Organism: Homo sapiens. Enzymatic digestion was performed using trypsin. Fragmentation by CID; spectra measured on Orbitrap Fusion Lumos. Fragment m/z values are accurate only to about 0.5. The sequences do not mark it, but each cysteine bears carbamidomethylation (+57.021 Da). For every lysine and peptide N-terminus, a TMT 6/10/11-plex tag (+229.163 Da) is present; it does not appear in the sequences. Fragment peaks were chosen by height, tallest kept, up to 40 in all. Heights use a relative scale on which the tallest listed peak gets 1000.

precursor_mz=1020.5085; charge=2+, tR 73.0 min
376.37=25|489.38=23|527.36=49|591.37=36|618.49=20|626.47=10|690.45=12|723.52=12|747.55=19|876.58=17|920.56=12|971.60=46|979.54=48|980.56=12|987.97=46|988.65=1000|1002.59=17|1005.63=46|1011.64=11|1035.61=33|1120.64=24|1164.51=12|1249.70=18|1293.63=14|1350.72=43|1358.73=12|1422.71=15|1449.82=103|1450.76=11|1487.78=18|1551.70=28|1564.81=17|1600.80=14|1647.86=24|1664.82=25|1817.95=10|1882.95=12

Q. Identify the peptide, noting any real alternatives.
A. VM(+15.99)DVTEDEEEEIK [almost certain, 99%]

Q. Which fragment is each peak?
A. 376.37: y1, 489.38: y2, 618.49: y3, 747.55: y4, 876.58: y5, 1005.63: y6, 1120.64: y7, 1350.72: y9, 1449.82: y10, 591.37: b3, 690.45: b4, 920.56: b6, 1035.61: b7, 1293.63: b9, 1422.71: b10, 1551.70: b11, 1664.82: b12, 988.65: y6-NH3, 1647.86: b12-NH3, 1450.76: y10+i

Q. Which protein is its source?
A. Misshapen-like kinase 1 (MINK1, Q8N4C8), residues 55 to 67 (other genes whose proteins hold it: 1).

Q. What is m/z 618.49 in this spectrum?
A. The signal at m/z 618.49 is annotated y3: the last 3 residues (EIK), charge 1+.

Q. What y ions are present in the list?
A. y1, y2, y3, y4, y5, y6, y7, y9 and y10.

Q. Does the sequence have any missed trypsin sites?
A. It has none.